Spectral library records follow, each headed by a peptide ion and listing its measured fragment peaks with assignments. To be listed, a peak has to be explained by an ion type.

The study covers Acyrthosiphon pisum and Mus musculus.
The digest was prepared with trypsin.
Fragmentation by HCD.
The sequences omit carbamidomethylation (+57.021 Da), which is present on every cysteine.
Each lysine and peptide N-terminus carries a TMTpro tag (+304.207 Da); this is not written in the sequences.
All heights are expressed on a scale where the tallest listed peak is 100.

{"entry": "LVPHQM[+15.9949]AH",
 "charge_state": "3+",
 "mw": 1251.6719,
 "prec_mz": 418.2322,
 "ms2": [[110.071, 100, "imm(H)"], [517.367, 81, "b2"], [156.077, 49, "y1"], [305.215, 33, "intact tag"], [390.304, 21, "a1"], [672.322, 17, "y6-64"], [235.119, 16, "int(PH)"], [575.269, 14, "y5-64"], [440.273, 10, "b5^2"], [227.114, 9, "y2"], [336.665, 9, "y6-64^2"], [376.243, 8, "b4^2"], [736.320, 8, "y6"], [288.138, 8, "y5-64^2"], [489.372, 8, "a2"], [207.124, 8, "int(PH-28)"], [310.151, 7, "y3-64"], [438.210, 7, "y4-64"], [639.267, 7, "y5"], [484.198, 7, "y4-18"], [485.180, 6, "y4-17"], [363.178, 6, "int(PHQ)"], [396.899, 6, "p-64^3"], [751.478, 5, "b4"], [266.125, 5, "int(HQ)"], [320.137, 5, "y5^2"], [368.664, 5, "y6^2"], [502.208, 5, "y4"], [581.251, 4, "int(PHQM[+15.9949]A)"], [513.790, 4, "b6^2"], [374.149, 4, "y3"]]}
Probability correct: 99%

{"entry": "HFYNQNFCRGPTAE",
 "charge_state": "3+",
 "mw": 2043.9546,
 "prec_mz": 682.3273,
 "ms2": [[120.081, 100, "imm(F)"], [442.274, 98, "b1"], [110.071, 69, "imm(H)"], [136.076, 57, "imm(Y)"], [589.342, 40, "b2"], [937.419, 26, "y8"], [1051.464, 26, "y9"], [305.215, 25, "intact tag"], [221.640, 24, "b1^2"], [295.175, 23, "b2^2"], [790.350, 21, "y7"], [433.728, 19, "b4^2"], [414.279, 18, "a1"], [1293.565, 15, "y11"], [148.061, 13, "y1"], [1179.519, 11, "y10"], [1162.497, 11, "y10-17"], [219.098, 10, "y2"], [752.405, 9, "b3"], [561.347, 9, "a2"], [497.757, 8, "b5^2"], [376.706, 8, "b3^2"], [866.449, 8, "b4"], [199.108, 7, "int(PT)"], [806.384, 7, "b10-17^2"]]}
Probability correct: 99%